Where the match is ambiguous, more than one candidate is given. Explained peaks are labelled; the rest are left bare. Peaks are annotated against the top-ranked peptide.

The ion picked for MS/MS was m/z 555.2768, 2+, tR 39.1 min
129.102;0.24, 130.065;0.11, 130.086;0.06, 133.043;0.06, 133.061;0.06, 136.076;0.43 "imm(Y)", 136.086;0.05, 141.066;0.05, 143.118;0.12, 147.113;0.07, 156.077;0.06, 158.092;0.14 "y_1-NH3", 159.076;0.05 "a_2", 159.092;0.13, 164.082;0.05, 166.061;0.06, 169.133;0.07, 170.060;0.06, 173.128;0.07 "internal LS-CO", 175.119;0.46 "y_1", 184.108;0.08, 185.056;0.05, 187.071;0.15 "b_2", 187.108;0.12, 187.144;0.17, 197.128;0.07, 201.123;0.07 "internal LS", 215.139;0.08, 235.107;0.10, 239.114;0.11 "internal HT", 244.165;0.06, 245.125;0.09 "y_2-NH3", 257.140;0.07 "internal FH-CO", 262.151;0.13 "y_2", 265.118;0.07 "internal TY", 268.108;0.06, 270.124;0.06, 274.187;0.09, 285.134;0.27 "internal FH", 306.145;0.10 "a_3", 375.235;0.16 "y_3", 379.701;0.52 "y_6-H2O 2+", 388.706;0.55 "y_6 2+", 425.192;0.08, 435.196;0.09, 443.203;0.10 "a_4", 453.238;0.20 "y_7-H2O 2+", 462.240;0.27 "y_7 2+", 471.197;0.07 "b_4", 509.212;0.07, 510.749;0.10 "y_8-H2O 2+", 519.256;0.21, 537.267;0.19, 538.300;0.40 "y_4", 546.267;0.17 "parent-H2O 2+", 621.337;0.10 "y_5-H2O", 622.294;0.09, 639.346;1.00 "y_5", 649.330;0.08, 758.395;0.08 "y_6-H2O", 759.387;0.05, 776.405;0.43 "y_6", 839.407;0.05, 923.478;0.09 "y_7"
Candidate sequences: {"ADFHTYLSR": 0.99}
PTMs: none; Monoisotopic mass: 1108.5302 Da; Mass error: +8.0 ppm; Share of listed intensity explained: 68%; Bonds covered: 7 of 8; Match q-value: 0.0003; Source protein: Gamma-crystallin S (CRYGS, P22914); Taxon: Homo sapiens; Precursor neutral mass: 1108.539 Da; Order not fixed by the main ion series: A1-D2

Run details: Biological source: Homo sapiens. Conditions of this sample: material: lens fiber cells; extract: urea-insoluble fraction; lens region: inner nucleus. The digest was prepared with trypsin. These are HCD spectra acquired on Q Exactive.